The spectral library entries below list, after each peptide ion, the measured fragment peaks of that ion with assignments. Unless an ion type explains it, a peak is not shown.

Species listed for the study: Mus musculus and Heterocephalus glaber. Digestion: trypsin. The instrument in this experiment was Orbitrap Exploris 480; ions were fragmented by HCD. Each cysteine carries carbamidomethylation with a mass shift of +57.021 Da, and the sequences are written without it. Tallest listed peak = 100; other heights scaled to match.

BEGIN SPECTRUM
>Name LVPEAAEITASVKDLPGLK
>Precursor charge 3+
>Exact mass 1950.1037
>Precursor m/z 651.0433
#m/z  Intensität  Zuordnung
129.102  20  y1-H2O
130.087  7  y1-NH3
143.083  7  int(AA)
147.113  19  y1
185.165  71  a2
199.108  49  int(PE-CO)
201.087  9  int(EA)
213.161  22  b2
227.103  55  int(PE)
268.167  7  int(LPG)
272.125  21  int(EAA)
298.141  39  int(PEA)
369.178  21  int(PEAA)
385.210  7  int(AAEI)
401.168  10  int(EAAE)
414.271  59  y4
478.792  13  y9(2+)
498.219  49  int(PEAAE)
514.312  10  y10(2+)
527.356  28  y5
564.838  17  y11(2+)
580.326  100  y17(3+)
611.303  25  int(PEAAEI)
621.379  18  y12(2+)
642.386  25  y6
685.900  19  y13(2+)
721.426  23  y14(2+)
756.936  70  y15(2+)
770.481  33  y7
812.449  11  y16-H2O(2+)
821.460  42  y16(2+)
869.538  14  y8
869.985  40  y17(2+)
939.560  17  y9-NH3
956.580  36  y9
1027.616  35  y10
1128.661  64  y11
1241.744  21  y12
1370.795  7  y13
END SPECTRUM
Confidence in the match: firm

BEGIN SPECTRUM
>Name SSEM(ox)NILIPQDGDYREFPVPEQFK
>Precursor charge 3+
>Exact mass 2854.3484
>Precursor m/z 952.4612
#m/z  Intensität  Zuordnung
129.103  3  y1-H2O
147.113  3  y1
226.120  3  int(PQ)
227.104  3  int(PE)
228.135  3  int(NI)
262.086  4  int(M(ox)N)
277.086  3  int(EM(ox))
286.105  4  b3-H2O
294.181  6  y2
304.114  3  b3
341.146  3  int(PQD)
341.219  3  int(NIL)
355.162  11  int(PEQ)
375.169  6  int(M(ox)NI)
404.231  3  y3-H2O
405.214  4  y3-NH3
422.241  5  y3
433.138  3  b4-H2O
451.148  4  b4
513.196  6  int(PQDGD)
548.167  7  b5-NH3
565.192  6  b5
614.276  4  b6-CH4SO
648.336  38  y5
660.263  4  b6-H2O
661.249  9  b6-NH3
678.276  12  b6
720.370  7  y11(2+)
774.340  5  b7-NH3
791.361  7  b7
806.395  9  y13(2+)
844.461  6  y7
904.436  3  b8
927.940  3  y15(2+)
967.451  4  y16-H2O(2+)
967.954  5  y16-NH3(2+)
976.464  100  y16(2+)
1033.010  17  y17(2+)
1089.552  14  y18(2+)
1439.731  5  y11
END SPECTRUM
Confidence in the match: firm

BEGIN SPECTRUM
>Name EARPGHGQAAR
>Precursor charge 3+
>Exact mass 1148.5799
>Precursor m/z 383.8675
#m/z  Intensität  Zuordnung
110.071  53  H immonium
112.087  3  R-NH3 immonium
155.082  4  int(PG)
158.093  5  y1-NH3
173.092  4  a2
175.120  18  y1
186.088  5  int(GQ)
229.130  4  y2-NH3
246.155  9  y2
257.124  3  int(GQA)
300.167  7  y3-NH3
311.659  2  y6-NH3(2+)
315.659  7  b6-H2O(2+)
317.194  25  y3
320.170  14  y6(2+)
324.666  12  b6(2+)
339.177  10  b3-H2O
340.162  3  b3-NH3
340.854  8  y10(3+)
344.170  6  b7-H2O(2+)
353.177  10  b7(2+)
357.190  8  b3
377.864  41  precursor-H2O(3+)
397.206  17  y8(2+)
408.198  5  b8-H2O(2+)
417.204  6  b8(2+)
427.243  3  y4-H2O
428.226  10  y4-NH3
443.720  3  b9-H2O(2+)
445.252  22  y4
452.724  3  b9(2+)
466.746  9  y9-NH3(2+)
475.257  7  y9(2+)
483.265  10  a5
485.247  15  y5-NH3
493.252  24  b5-H2O
502.273  100  y5
510.777  16  y10(2+)
511.265  49  b5
620.323  3  a6
639.338  2  y6
648.319  4  b6
687.329  3  b7-H2O
696.350  2  y7
705.346  5  b7
END SPECTRUM
Confidence in the match: firm

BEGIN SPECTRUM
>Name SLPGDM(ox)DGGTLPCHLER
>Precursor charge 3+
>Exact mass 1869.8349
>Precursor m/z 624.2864
#m/z  Intensität  Zuordnung
110.071  7  H immonium
155.082  3  int(PG)
173.129  47  a2
175.119  9  y1
201.124  9  b2
258.091  4  int(PC)
270.109  9  int(PGD)
304.163  5  y2
357.674  5  y5(2+)
406.197  41  y6(2+)
417.144  6  int(PGDM(ox))
417.246  10  y3
462.738  4  y7(2+)
532.171  9  int(PGDM(ox)D)
554.305  21  y4
557.582  15  y15(3+)
557.914  18  y15(3+) isotope
637.277  3  int(PCHLE)
669.317  3  y12-CH4SO(2+)
701.327  4  y12(2+)
714.336  15  y5
787.347  3  y14(2+)
787.849  4  y14(2+) isotope
794.376  8  y6-NH3
803.868  9  y15-CH4SO(2+)
811.388  100  y6
835.876  12  y15(2+)
924.477  9  y7
1025.533  4  y8
1082.559  5  y9
1139.569  11  y10
1254.595  3  y11
1255.596  4  y11 isotope
END SPECTRUM
Confidence in the match: firm

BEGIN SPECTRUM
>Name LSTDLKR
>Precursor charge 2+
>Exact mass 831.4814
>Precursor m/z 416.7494
#m/z  Intensität  Zuordnung
173.128  69  a2
175.119  22  y1
201.123  23  b2
229.119  6  int(DL)
284.159  7  b3-H2O
303.215  61  y2
307.684  5  y5-H2O(2+)
316.691  10  y5(2+)
360.205  22  y6(2+)
531.325  17  y4
632.368  65  y5
719.407  100  y6
END SPECTRUM
Confidence in the match: good

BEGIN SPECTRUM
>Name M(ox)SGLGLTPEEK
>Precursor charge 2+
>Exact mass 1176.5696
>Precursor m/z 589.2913
#m/z  Intensität  Zuordnung
129.102  6  y1-H2O
147.114  5  y1
171.077  5  b2-CH4SO
197.129  9  int(LT-H2O)
207.080  15  a2
215.140  47  int(LT)
217.065  5  b2-H2O
227.104  8  int(PE)
235.075  49  b2
258.144  12  y2-H2O
274.086  6  b3-H2O
276.157  15  y2
292.097  24  b3
356.146  12  int(PEE)
387.187  5  y3-H2O
457.194  5  int(TPEE)
484.240  4  y4-H2O
502.252  100  y4
506.770  6  y10-H2O(2+)
511.290  5  b6-CH4SO
585.291  7  y5-H2O
603.300  33  y5
716.379  11  y6
755.395  5  y7-H2O
773.406  67  y7
886.492  12  y8
943.508  25  y9
1030.548  12  y10
END SPECTRUM
Confidence in the match: firm